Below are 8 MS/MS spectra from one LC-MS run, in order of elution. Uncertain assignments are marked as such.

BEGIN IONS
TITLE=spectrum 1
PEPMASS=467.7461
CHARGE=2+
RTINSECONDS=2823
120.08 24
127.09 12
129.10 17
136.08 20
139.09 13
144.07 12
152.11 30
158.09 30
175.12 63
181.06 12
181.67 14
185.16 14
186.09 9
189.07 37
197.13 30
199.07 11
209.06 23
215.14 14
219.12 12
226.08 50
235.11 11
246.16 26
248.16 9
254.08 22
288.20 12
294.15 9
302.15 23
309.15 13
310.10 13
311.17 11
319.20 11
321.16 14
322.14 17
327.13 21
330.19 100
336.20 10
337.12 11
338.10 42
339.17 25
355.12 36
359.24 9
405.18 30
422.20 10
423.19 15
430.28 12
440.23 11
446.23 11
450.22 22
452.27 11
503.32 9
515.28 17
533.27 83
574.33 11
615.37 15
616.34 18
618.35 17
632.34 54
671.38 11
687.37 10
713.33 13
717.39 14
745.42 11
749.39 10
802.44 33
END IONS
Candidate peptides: {"MGLVSAEAR isolated at M+1": 0.99}
Matched intensity: 28%
Cleavages seen: 7 of 8
Precursor neutral mass: 933.478 Da (M+1 peak)
What each peak is: 158.09 y1-NH3; 175.12 y1; 189.07 b2; 246.16 y2; 302.15 b3; 446.23 y4; 533.27 y5; 632.34 y6; 745.42 y7; 802.44 y8

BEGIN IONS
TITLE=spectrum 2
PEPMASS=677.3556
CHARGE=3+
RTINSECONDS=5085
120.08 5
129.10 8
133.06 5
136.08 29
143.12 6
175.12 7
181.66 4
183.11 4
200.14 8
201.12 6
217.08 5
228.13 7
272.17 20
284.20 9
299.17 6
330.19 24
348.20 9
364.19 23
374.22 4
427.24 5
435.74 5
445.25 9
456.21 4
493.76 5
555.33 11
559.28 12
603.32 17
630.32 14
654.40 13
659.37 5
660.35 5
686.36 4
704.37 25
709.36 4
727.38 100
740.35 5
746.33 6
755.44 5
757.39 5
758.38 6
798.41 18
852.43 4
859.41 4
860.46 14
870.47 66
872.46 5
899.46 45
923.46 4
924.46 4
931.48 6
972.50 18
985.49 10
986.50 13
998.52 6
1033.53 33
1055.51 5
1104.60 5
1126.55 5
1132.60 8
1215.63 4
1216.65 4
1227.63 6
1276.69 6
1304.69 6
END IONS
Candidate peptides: no reliable match
Precursor neutral mass: 2029.045 Da

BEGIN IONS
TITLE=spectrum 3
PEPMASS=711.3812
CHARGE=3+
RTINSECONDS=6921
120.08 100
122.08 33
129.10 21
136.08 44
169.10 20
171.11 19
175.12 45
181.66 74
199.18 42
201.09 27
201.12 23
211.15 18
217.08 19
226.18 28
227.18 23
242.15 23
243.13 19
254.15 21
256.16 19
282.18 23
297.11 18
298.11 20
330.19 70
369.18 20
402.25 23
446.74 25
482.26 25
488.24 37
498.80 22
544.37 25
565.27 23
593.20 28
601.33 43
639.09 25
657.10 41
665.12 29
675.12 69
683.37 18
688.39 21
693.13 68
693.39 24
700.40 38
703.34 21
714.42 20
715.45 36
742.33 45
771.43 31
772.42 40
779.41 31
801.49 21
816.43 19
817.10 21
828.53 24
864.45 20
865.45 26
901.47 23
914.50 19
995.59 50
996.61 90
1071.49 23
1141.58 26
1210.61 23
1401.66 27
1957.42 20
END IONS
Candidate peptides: {"VVGLTMLTGGMAEVAVLSPER isolated at M+2": 0.90}
Matched intensity: 12%
Cleavages seen: 7 of 20
Precursor neutral mass: 2131.122 Da (M+2 peak)
What each peak is: 175.12 y1; 256.16 b3; 488.24 y4; 601.33 b6; 683.37 y6-NH3; 700.40 y6; 714.42 b7; 771.43 y7

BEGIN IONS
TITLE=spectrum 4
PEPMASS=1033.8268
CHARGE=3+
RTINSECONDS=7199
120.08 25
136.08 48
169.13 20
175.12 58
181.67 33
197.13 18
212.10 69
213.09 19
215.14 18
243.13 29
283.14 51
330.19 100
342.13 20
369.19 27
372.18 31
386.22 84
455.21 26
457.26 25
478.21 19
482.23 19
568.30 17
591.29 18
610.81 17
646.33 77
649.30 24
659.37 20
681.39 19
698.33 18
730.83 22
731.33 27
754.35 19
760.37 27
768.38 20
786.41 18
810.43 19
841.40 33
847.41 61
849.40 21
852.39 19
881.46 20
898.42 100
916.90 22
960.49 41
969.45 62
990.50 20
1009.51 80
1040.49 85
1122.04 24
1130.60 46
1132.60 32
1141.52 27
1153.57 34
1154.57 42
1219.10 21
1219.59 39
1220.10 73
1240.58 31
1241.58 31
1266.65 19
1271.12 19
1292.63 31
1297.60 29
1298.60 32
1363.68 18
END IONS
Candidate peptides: {"VVIGHC(+57.02)GDSTDVGYLEELIAAGSYLGMDR isolated at M+2": 0.90}
Matched intensity: 36%
Cleavages seen: 13 of 28
Precursor neutral mass: 3098.459 Da (M+2 peak)
What each peak is: 136.08 immonium Y; 175.12 y1; 372.18 int(LEE); 478.21 y4; 591.29 y5; 649.30 b13²⁺; 730.83 b14²⁺; 731.33 b14²⁺ iso1; 754.35 y6; 841.40 y7; 898.42 y8; 969.45 y9; 1040.49 y10; 1122.04 y21-NH3²⁺; 1153.57 y11; 1154.57 y11 iso1; 1240.58 b12; 1241.58 b12 iso1; 1266.65 y12; 1297.60 b13; 1298.60 b13 iso1

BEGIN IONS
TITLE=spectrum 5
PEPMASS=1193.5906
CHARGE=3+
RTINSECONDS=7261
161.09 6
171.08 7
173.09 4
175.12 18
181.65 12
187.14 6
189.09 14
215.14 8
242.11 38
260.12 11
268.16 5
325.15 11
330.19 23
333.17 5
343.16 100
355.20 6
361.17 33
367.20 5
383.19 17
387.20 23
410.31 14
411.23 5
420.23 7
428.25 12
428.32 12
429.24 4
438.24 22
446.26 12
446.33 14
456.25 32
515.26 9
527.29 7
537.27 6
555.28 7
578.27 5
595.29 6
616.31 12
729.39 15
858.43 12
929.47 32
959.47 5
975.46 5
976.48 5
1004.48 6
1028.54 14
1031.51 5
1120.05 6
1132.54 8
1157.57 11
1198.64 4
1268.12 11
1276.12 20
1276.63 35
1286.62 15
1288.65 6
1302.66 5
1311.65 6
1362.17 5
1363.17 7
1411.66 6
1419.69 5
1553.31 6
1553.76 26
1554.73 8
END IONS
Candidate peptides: {"TSATIPGLDTAPTNHQGLLSW(+31.99)VEEVAELTQPDR": 0.80}
Precursor neutral mass: 3577.750 Da
What each peak is: 161.09 a2; 171.08 b2-H2O; 173.09 int(AT); 175.12 y1; 187.14 int(TI-CO); 189.09 b2; 215.14 int(TI); 242.11 b3-H2O; 260.12 b3; 343.16 b4-H2O; 361.17 b4; 383.19 int(PGLD); 387.20 y3; 456.25 b5-H2O; 515.26 y4; 555.28 int(PGLDTA); 578.27 int(PTNHQ); 616.31 y5; 729.39 y6; 858.43 y7; 929.47 y8; 1028.54 b11; 1120.05 y19²⁺; 1157.57 y10; 1276.12 b24²⁺; 1276.63 b24²⁺ iso1; 1286.62 y11; 1311.65 y23²⁺; 1362.17 y24²⁺; 1419.69 y25²⁺

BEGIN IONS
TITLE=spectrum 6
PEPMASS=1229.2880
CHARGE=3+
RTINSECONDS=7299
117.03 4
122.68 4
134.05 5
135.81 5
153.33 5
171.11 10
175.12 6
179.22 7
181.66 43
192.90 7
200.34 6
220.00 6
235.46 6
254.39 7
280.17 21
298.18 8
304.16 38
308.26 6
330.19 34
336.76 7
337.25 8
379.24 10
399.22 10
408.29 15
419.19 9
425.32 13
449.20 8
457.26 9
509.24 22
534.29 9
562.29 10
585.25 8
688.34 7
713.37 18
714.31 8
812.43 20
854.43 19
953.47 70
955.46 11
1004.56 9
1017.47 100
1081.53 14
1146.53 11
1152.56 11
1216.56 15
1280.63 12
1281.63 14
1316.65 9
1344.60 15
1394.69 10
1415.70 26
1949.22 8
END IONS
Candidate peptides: {"AVLDYPLGDSDAVVPVTVMANVLGAAQPPAM(+15.99)SVDER isolated at M+2": 0.85}
Matched intensity: 52%
Cleavages seen: 11 of 35
Precursor neutral mass: 3684.842 Da (M+2 peak)
What each peak is: 171.11 b2; 175.12 y1; 280.17 int(PVT-H2O); 298.18 int(PVT); 304.16 y2; 399.22 b4; 419.19 y3; 509.24 y9²⁺; 534.29 a5; 562.29 b5; 953.47 y9-CH4SO; 1017.47 y9; 1081.53 y10-CH4SO; 1146.53 b11; 1152.56 y11-CH4SO; 1216.56 y11; 1316.65 b13; 1415.70 b14

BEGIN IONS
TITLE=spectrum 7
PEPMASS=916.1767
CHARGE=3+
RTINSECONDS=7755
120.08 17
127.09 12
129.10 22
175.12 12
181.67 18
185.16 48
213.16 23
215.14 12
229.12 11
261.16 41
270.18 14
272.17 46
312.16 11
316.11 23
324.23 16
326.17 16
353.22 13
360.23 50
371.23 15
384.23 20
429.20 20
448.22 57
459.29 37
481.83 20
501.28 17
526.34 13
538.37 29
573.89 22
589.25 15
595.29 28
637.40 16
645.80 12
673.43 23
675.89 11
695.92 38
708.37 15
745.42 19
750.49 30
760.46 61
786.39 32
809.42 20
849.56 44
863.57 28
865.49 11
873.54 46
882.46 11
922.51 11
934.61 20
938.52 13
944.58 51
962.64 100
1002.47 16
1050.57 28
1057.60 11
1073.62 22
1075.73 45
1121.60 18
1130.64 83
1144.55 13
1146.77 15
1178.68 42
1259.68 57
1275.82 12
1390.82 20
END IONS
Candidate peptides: {"VGLTPDVVTILGTTASVAGALTLFPM(+15.99)GK isolated at M+1": 0.90}
Matched intensity: 17%
Cleavages seen: 9 of 27
Precursor neutral mass: 2745.508 Da (M+1 peak)
What each peak is: 120.08 immonium F; 129.10 a2; 270.18 b3; 353.22 b4-H2O; 371.23 b4; 384.23 y4-CH4SO; 448.22 y4; 595.29 y5; 708.37 y6; 809.42 y7; 922.51 y8; 1050.57 y10; 1057.60 y11-CH4SO; 1121.60 y11

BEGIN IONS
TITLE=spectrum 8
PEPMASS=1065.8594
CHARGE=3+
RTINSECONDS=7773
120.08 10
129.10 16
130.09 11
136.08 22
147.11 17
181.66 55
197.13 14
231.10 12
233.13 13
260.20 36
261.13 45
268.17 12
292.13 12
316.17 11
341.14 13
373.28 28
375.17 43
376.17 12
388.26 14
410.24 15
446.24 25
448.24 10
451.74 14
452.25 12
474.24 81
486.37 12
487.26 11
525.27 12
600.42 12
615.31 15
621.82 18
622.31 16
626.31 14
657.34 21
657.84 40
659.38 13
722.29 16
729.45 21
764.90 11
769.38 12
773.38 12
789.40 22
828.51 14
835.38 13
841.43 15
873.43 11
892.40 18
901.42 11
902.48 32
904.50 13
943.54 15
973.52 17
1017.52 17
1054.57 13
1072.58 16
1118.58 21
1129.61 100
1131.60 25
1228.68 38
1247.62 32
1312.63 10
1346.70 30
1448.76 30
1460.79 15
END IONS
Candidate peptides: {"DAYTEAALGMLDGGADAILVETC(+57.02)QDLLQLK isolated at M+1": 0.90}
Matched intensity: 21%
Cleavages seen: 10 of 29
Precursor neutral mass: 3194.556 Da (M+1 peak)
What each peak is: 129.10 y1-H2O; 130.09 y1-NH3; 136.08 immonium Y; 147.11 y1; 260.20 y2; 388.26 y3; 615.31 y10-H2O²⁺; 722.29 b7; 729.45 y6; 835.38 b8; 892.40 b9; 1118.58 y9; 1247.62 y10; 1346.70 y11

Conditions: This sample is of Mycobacterium tuberculosis H37Rv origin. Proteins were subjected to digestion with trypsin. Instrument of acquisition: Orbitrap Eclipse.